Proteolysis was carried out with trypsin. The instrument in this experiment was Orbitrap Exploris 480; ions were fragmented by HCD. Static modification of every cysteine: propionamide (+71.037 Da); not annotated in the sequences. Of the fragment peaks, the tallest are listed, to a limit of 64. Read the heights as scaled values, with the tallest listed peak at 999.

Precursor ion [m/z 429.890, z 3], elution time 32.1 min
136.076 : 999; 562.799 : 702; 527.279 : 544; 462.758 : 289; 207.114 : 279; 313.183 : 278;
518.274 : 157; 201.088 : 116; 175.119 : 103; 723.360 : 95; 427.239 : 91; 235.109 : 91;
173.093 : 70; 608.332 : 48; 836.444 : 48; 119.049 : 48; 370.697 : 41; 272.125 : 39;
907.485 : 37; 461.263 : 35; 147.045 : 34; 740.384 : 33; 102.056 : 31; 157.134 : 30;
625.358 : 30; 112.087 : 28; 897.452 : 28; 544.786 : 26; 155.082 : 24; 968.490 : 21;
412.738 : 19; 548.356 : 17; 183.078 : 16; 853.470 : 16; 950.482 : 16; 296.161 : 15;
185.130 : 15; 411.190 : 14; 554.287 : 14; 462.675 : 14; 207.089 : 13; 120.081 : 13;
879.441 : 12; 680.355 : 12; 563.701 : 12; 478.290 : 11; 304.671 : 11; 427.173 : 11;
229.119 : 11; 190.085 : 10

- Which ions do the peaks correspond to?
  175.119 y1
478.290 y3
625.358 y4
313.183 y4++
740.384 y5
370.697 y5++
853.470 y6
427.239 y6++
462.758 y7++
527.279 y8++
562.799 y9++
235.109 b2
461.263 y3-NH3
608.332 y4-NH3
304.671 y4-NH3++
723.360 y5-NH3
836.444 y6-NH3
907.485 y7-NH3
518.274 y8-H2O++
554.287 y9-NH3++
207.114 a2
157.134 int. AL-CO
173.093 int. AE-CO
183.078 int. AE-H2O
185.130 int. AL
201.088 int. AE
229.119 int. LD
272.125 int. AEA
102.056 Imm-E
112.087 Imm-R-NH3
120.081 Imm-F
136.076 Imm-Y

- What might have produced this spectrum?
  YAEALDFFRR (0.99)

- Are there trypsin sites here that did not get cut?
  The chain stayed uncut after R9, which makes 1.